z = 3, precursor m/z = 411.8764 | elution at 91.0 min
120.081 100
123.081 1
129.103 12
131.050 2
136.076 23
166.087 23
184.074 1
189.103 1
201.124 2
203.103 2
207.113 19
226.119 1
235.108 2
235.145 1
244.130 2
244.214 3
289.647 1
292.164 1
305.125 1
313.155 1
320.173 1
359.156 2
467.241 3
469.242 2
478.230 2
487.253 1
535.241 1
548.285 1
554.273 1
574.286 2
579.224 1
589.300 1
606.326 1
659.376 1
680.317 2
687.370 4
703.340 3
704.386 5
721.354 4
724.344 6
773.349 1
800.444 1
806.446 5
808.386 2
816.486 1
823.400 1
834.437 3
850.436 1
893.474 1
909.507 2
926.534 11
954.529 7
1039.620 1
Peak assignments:
  166.087 y1 +F
  313.155 y2 +F
  235.108 b2 +AY
  478.230 b4 +KD
  606.326 b5 +K
  721.354 b6 +D
  834.437 b7 +I
  589.300 b5-NH3
  703.340 b6-H2O
  207.113 a2
  806.446 a7
  201.124 int IS
  244.130 int KD
  292.164 int YK
  359.156 int DKD
  487.253 int KDKD
  120.081 imm. F
  136.076 imm. Y
Proposed peptide: AYKDKDISFF
Confidence in the match: 0.99
Other possibilities: none close
Modified residues: none; Elemental formula: C59H84N12O17; Theoretical neutral mass: 1232.6077 Da; Error: -0.3 ppm; Protein: Zinc finger BED domain-containing protein 5 (ZBED5, Q49AG3); Residues: 159-168; Neutral mass: 1232.607 Da

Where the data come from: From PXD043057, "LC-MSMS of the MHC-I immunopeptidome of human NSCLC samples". Sample origin: Homo sapiens. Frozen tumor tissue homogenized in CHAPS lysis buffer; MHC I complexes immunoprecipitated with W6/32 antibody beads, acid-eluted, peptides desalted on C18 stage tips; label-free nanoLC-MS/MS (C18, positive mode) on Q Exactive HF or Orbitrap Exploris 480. Sample details: material: lung tumor tissue; clinical group: non-small cell lung carcinoma; extract: MHC class I immunoprecipitation (W6/32), eluted peptides. The peptides were measured without protease digestion.